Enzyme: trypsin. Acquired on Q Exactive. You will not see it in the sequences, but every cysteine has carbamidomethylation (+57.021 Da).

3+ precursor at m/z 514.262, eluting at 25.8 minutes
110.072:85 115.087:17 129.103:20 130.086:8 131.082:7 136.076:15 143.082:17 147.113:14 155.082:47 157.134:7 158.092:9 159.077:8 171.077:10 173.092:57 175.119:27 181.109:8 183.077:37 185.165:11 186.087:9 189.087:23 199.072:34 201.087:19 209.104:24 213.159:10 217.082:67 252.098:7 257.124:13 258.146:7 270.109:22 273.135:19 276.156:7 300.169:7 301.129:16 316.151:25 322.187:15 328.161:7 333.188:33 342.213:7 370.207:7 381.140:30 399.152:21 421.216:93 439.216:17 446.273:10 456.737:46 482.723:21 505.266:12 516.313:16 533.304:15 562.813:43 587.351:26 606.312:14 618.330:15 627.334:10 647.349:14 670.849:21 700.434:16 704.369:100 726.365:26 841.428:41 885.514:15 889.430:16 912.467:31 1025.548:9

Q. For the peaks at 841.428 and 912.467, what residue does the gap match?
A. That is a gap of 71.039, so it matches alanine (A) (residue mass 71.037).

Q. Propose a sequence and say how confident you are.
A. {"EASEVLAHGNSISAR": "99%"}

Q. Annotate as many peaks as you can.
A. {"y1": 175.119, "y3": 333.188, "y4": 446.273, "y5": 533.304, "y6": 647.349, "y7": 704.369, "y8": 841.428, "y8 2+": 421.216, "y9": 912.467, "y9 2+": 456.737, "y10": 1025.548, "y11 2+": 562.813, "y12 2+": 627.334, "y13 2+": 670.849, "b2": 201.087, "y1-NH3": 158.092, "y12-H2O 2+": 618.330, "b2-H2O": 183.077, "b3-H2O": 270.109, "b4-H2O": 399.152, "a2": 173.092, "int. AS-CO": 131.082, "int. AS": 159.077, "int. AH-CO": 181.109, "int. VL-CO": 185.165, "int. SE-CO": 189.087, "int. SE-H2O": 199.072, "int. AH": 209.104, "int. VL": 213.159, "int. SE": 217.082, "int. SEV": 316.151, "int. LAH": 322.187, "immonium H": 110.072}
Likely also present: AAGGALAGAAVAK/2 at m/z 514.30, with b2 143.082, y1 147.113, b4 257.124, b5 328.161, y6 516.313, y7 587.351, y8 700.434, y11 885.514